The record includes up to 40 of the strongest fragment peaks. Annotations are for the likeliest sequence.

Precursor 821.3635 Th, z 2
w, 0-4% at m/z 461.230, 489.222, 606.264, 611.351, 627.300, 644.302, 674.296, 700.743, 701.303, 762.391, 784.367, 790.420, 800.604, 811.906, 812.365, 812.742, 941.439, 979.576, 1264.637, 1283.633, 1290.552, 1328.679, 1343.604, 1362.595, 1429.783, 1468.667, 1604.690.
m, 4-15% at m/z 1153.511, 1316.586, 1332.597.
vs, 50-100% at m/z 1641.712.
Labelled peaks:
461.230	a4
489.222	b4
701.303	b6
812.365	precursor-H2O++
941.439	y9
1153.511	y11
1290.552	y12
1641.712	precursor
ID: GFFHPDGPEYSSSSK
How sure: tentative

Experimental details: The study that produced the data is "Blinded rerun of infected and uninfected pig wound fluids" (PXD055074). The sample was taken from Sus scrofa domesticus. Recorded for this sample: material: wound fluid from dressing; time: 24 hours post infection (day 1); extract: endogenous peptides (30 kDa filtrate). Cleavage enzyme: trypsin. Note that the instrument was timsTOF HT.